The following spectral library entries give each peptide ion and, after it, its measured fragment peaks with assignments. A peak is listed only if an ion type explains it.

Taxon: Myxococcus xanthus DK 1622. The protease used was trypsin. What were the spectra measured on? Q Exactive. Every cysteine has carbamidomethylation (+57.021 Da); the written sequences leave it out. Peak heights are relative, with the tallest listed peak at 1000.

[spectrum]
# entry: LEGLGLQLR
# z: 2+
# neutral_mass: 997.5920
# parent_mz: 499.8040
m/z (Th), norm. int., ion
86.097, 1000, immonium L/I
101.071, 27, immonium Q
102.055, 80, immonium E
112.087, 20, immonium R-NH3
143.118, 66, internal GL-CO
158.092, 25, y1-NH3
171.113, 40, internal GL
175.119, 134, y1
187.072, 20, internal EG
215.139, 427, a2
228.134, 13, internal GLG
243.134, 210, b2
282.145, 21, b3-H2O
288.203, 31, y2
299.171, 19, internal GLQ
300.155, 147, b3
399.235, 17, y3-NH3
416.262, 52, y3
529.345, 34, y4
569.340, 12, y5-NH3
586.368, 259, y5
699.451, 46, y6
739.447, 13, y7-NH3
756.473, 475, y7
867.506, 18, y8-H2O
885.516, 100, y8
Probability correct: 99%

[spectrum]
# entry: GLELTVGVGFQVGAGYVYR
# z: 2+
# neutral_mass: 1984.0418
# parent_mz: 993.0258
m/z (Th), norm. int., ion
143.118, 169, a2
171.112, 277, b2
173.129, 45, internal TV-CO
175.119, 148, y1
201.123, 58, internal TV
214.120, 38, internal GVG
215.139, 117, internal LT
258.146, 36, internal TVG
300.155, 354, b3
326.171, 43, internal ELT-H2O
338.182, 122, y2
344.182, 43, internal ELT
413.236, 62, b4
437.248, 52, y3
496.278, 114, b5-H2O
595.345, 126, b6-H2O
652.368, 48, b7-H2O
657.337, 125, y5
728.366, 47, y6
785.392, 323, y7
884.453, 217, y8
1012.523, 199, y9
1159.592, 154, y10
1216.610, 963, y11
1315.682, 155, y12
1372.702, 1000, y13
1471.782, 262, y14
1572.808, 242, y15
Probability correct: 99%

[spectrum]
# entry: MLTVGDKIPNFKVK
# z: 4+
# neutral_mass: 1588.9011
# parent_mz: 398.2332
m/z (Th), norm. int., ion
120.081, 207, immonium F
129.102, 1000, y1-H2O
130.087, 96, y1-NH3
147.113, 160, y1
217.137, 500, a2
228.171, 31, y2-H2O
246.181, 142, y2
272.124, 37, internal VGD
301.150, 113, internal GDK
328.170, 30, b3-H2O
359.171, 90, internal PNF
366.724, 161, y6^2+
374.276, 66, y3
400.220, 54, internal VGDK
414.235, 273, internal GDKI
521.346, 92, y4
564.331, 37, y10-H2O^2+
573.338, 202, y10^2+
586.337, 126, internal PNFKV
614.353, 63, y11-NH3^2+
622.872, 122, y11^2+
635.390, 59, y5
673.393, 75, y12^2+
715.420, 56, y6-NH3
732.440, 814, y6
845.524, 132, y7
1145.672, 32, y10
Probability correct: 99%